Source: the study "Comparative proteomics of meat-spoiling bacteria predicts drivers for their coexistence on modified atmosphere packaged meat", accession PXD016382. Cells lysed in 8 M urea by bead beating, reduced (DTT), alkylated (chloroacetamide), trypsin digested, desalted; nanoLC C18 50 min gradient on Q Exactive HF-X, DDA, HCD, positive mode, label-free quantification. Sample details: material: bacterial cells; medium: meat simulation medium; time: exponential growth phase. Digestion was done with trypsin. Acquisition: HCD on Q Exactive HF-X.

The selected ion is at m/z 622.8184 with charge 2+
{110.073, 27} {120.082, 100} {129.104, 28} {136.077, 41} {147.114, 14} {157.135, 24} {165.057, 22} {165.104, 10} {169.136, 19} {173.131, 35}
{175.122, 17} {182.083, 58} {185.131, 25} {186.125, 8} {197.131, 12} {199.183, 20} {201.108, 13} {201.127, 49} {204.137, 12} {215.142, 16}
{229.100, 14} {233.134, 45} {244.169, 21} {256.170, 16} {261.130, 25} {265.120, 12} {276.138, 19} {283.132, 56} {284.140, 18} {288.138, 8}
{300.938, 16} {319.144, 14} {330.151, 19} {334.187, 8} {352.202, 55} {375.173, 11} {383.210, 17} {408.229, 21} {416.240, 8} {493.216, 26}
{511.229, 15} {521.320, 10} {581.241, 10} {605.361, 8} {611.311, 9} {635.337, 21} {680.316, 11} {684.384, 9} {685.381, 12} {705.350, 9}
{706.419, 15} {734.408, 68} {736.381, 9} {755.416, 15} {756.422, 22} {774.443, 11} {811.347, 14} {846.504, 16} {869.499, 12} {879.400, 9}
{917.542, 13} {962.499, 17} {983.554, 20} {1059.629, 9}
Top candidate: TIHPWVPMTY, 99%
Elemental formula: C60H85N13O14S
Monoisotopic mass: 1243.6060 Da
Precursor error: +13.1 ppm
Matched intensity: 35%
Backbone bonds with an ion: 6 of 9
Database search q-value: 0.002
Precursor neutral mass: 1243.622 Da
Peak annotations: 182.08 is y1, 283.13 is y2, 511.23 is y4, 215.14 is b2, 352.20 is b3, 635.34 is b5, 734.41 is b6, 962.50 is b8, 265.12 is y2-H2O, 493.22 is y4-H2O, 197.13 is b2-H2O, 330.15 is PMT internal, 383.21 is PWV internal, 611.31 is PWVPM internal, 110.07 is imm. H, 136.08 is imm. Y